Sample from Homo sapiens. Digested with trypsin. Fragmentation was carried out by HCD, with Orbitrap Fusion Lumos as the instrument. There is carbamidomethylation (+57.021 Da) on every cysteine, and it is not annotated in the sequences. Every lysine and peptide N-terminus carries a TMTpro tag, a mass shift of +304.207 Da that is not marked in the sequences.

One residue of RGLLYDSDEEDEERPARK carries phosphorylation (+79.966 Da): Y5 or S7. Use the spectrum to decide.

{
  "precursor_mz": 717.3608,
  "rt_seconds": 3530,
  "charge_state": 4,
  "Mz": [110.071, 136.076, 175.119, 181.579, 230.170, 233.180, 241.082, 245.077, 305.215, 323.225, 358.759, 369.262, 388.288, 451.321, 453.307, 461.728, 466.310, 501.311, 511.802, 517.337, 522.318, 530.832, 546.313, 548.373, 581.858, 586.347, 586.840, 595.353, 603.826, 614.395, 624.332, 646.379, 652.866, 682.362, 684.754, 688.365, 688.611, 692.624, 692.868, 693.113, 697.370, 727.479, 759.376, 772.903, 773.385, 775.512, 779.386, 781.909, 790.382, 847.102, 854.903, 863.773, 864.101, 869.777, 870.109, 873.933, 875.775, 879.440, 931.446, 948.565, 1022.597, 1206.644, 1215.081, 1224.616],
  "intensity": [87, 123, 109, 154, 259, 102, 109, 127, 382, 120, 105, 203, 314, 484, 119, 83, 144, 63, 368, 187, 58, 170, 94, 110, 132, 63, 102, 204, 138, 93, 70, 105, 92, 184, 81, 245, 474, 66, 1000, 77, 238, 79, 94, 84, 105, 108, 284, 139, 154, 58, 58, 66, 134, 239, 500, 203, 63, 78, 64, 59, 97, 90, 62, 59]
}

Looking at b(6)^2 at 511.802 and b(6) at 1022.597, the match is with S7, not with Y5. S7 carries the modification: RGLLYDS(+79.97)DEEDEERPARK.

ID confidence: high
Interpreted peaks:
m/z 451.321: y(1) +K
m/z 775.512: y(4) +PAR
m/z 466.310: y(5)^2 +R
m/z 530.832: y(6)^2 +E
m/z 595.353: y(7)^2 +E
m/z 652.866: y(8)^2 +D
m/z 781.909: y(10)^2 +EE
m/z 1022.597: b(6)
m/z 511.802: b(6)^2
m/z 522.318: y(6)-NH3^2
m/z 586.347: y(7)-H2O^2
m/z 586.840: y(7)-NH3^2
m/z 772.903: y(10)-H2O^2
m/z 873.933: y(12)-H3PO4^2
m/z 931.446: y(13)-H3PO4^2
m/z 501.311: b(2)-NH3
m/z 614.395: b(3)-NH3
m/z 727.479: b(4)-NH3
m/z 546.313: b(7)-H3PO4^2
m/z 1206.644: b(8)-H3PO4
m/z 603.826: b(8)-H3PO4^2
m/z 790.382: b(11)-H3PO4^2
m/z 854.903: b(12)-H3PO4^2
m/z 692.868: prec-H3PO4^4
m/z 245.077: int(DE)
m/z 136.076: Y immonium
m/z 305.215: cleaved tag
m/z 693.113: prec-H3PO4^4 M+1